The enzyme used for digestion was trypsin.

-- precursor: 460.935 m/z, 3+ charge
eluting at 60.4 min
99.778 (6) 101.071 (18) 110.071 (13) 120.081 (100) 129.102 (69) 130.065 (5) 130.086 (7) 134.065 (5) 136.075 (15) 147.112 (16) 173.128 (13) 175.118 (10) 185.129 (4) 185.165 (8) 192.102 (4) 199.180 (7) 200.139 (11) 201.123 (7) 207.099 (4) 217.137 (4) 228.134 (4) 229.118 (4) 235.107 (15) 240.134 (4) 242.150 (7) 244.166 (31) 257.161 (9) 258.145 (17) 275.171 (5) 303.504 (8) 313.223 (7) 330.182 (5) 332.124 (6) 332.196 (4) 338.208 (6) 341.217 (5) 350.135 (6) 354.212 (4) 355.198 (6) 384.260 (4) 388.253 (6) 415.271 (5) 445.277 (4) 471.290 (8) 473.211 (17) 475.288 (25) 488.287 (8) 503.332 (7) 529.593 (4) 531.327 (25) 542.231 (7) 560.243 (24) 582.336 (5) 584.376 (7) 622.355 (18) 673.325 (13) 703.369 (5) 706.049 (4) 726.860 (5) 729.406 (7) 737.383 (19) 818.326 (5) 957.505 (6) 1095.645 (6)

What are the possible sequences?
AKIAFLDFSLQK, 99%

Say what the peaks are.
101.071: imm Q | 120.081: imm F | 129.102: y1-H2O | 130.086: y1-NH3 | 147.112: y1 | 200.139: b2 | 257.161: b5-H2O^2 | 258.145: y2-NH3 | 275.171: y2 | 313.223: b3 | 332.124: int DFS-H2O | 332.196: int IAF | 350.135: int DFS | 384.260: b4 | 388.253: y3 | 475.288: y4 | 503.332: a5 | 531.327: b5 | 622.355: y5 | 737.383: y6
Apparently also in the isolation window: SRNDSIIVDLFHGQLK (4+, m/z 461.25): 445.277: y4 | 473.211: b4 | 560.243: b5 | 582.336: y5 | 673.325: b6 | 729.406: y6